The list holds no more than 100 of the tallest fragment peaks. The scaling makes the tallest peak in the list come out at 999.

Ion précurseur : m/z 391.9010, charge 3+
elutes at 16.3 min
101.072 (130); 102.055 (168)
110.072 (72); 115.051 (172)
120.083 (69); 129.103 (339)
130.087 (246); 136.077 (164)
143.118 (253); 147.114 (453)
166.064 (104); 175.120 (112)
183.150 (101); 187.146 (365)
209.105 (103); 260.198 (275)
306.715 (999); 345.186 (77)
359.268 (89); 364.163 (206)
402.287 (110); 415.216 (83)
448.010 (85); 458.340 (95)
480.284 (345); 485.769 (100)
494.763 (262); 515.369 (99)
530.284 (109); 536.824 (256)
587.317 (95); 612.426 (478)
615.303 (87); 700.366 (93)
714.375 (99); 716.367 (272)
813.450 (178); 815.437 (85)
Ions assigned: 102.055 -> immonium E, 129.103 -> y(1)-H2O, 130.087 -> y(1)-NH3, 147.114 -> y(1), 187.146 -> a(2), 260.198 -> y(2), 359.268 -> y(3), 458.340 -> y(4), 480.284 -> y(8)^2+, 536.824 -> y(9)^2+, 587.317 -> b(5), 716.367 -> b(6), 815.437 -> b(7)
Peptide: TIRSEEVVLK (99%)
Mods: none; Elemental formula: C51H92N14O17; Precursor error: +4.0 ppm; Matched intensity: 42%; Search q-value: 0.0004; Protein match: Serine/threonine protein kinase (SAMN02745219_01084, A0A1M6E0S9); Position in protein: 669-678

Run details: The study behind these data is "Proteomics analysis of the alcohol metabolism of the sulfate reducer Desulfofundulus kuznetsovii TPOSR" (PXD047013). The sample was sourced from Desulfofundulus sp. TPOSR. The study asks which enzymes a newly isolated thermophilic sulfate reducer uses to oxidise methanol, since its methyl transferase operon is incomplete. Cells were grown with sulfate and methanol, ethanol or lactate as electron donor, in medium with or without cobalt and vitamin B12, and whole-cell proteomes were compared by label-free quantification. Conditions of this sample: strain: TPOSR (DSM 110707); genome: GCF_011393055.1; material: cells; treatment: lactate (20 mM) as electron donor; time: mid-exponential phase. The peptides come from proteins digested with trypsin. These are HCD spectra acquired on Orbitrap Exploris 480.